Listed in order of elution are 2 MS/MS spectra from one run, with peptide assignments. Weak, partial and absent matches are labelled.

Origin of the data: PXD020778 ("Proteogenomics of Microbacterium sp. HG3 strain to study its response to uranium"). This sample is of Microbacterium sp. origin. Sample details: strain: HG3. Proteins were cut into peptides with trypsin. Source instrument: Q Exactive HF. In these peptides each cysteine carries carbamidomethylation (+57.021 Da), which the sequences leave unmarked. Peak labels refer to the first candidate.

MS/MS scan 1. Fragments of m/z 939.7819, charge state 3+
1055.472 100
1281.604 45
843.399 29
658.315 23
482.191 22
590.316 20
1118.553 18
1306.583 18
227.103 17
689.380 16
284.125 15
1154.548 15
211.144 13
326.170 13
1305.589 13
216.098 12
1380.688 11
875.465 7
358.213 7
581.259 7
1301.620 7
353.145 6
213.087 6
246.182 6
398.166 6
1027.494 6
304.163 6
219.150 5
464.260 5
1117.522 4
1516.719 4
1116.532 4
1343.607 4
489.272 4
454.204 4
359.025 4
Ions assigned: none made
Call: no confident match
Several fragments fit a peptide of similar m/z: QSGPEVYDQWVTNEVK [z=2] - 216.10 [b2]; 246.18 [y2]; 590.32 [y5]; 689.38 [y6]; 875.47 [y7]; 1118.55 [y9]; 1281.60 [y10]; 1380.69 [y11]

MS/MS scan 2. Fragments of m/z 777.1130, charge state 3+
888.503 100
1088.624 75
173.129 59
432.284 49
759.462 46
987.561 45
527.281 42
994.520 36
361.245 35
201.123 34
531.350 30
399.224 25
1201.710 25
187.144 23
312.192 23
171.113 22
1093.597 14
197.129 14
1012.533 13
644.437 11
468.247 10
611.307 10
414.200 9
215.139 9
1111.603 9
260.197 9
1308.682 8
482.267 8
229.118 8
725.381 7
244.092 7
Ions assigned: none made
Call: unassigned